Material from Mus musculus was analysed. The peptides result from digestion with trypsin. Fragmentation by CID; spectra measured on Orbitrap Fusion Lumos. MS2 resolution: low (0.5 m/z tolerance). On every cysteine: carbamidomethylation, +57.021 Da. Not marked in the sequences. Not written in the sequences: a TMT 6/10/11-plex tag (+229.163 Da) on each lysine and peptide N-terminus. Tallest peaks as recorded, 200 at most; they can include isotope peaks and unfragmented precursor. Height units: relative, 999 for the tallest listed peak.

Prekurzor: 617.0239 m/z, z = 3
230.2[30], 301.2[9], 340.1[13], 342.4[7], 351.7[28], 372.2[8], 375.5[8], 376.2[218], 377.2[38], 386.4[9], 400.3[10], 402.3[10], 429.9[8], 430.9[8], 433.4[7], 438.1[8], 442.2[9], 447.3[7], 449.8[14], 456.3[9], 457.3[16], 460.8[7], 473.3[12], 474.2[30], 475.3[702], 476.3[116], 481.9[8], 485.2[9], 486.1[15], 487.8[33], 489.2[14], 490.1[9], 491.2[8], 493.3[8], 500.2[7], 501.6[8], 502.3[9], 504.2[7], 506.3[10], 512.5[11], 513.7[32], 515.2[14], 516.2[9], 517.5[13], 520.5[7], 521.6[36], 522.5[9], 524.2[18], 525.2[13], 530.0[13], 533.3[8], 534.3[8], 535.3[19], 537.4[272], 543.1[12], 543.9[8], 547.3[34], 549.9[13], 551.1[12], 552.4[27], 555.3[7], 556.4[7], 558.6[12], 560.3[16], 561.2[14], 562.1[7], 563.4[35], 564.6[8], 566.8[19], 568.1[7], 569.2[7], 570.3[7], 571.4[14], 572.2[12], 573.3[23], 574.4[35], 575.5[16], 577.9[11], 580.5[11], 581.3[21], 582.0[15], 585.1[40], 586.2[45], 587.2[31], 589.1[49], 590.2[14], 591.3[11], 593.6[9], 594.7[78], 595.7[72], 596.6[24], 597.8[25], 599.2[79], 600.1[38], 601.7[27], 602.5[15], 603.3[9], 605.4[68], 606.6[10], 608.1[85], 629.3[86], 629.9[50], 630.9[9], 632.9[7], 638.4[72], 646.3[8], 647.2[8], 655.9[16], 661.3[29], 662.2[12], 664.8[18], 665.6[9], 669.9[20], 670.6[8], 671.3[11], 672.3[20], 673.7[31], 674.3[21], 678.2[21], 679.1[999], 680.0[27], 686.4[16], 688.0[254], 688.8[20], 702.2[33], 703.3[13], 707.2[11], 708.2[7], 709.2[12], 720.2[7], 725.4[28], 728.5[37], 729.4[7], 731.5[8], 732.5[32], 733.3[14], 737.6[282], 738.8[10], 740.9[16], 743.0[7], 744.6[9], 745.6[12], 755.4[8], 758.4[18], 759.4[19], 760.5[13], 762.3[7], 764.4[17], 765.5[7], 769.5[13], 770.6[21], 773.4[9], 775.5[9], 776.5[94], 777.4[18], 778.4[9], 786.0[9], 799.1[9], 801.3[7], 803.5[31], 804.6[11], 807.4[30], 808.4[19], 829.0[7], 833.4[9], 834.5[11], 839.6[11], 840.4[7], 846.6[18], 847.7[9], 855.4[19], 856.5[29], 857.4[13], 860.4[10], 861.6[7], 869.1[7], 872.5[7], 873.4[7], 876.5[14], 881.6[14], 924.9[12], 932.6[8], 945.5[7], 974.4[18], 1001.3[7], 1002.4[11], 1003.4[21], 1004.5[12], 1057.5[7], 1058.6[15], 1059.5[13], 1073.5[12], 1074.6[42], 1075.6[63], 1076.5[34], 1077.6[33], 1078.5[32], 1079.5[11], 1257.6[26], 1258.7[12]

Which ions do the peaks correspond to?
y1 = 376.2, y2 = 475.3, y3 = 574.4, y4 = 661.3, y5 = 776.5, b4 = 732.5, b5 = 803.5, b7^2 = 487.8, b8^2 = 537.4, b10^2 = 638.4, b11^2 = 688.0, b10-H2O = 1257.6, b10-H2O^2 = 629.3, b11-H2O^2 = 679.1, b12^2 or y12-H2O^2 = 737.6, y1 isotope = 377.2, y2 isotope = 476.3, y3 isotope = 575.5, y4 isotope = 662.2, b4 isotope = 733.3, y5 isotope = 777.4, b5 isotope = 804.6, b10-H2O isotope = 1258.7

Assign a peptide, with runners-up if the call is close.
QQVFAGNVDSVVK - 0.99

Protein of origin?
Ras GTPase-activating-like protein IQGAP2 (Iqgap2, Q3UQ44), residues 714 to 726.

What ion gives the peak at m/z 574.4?
The ion y3 gives the peak at m/z 574.4; it corresponds to the last 3 residues (VVK), charge 1+.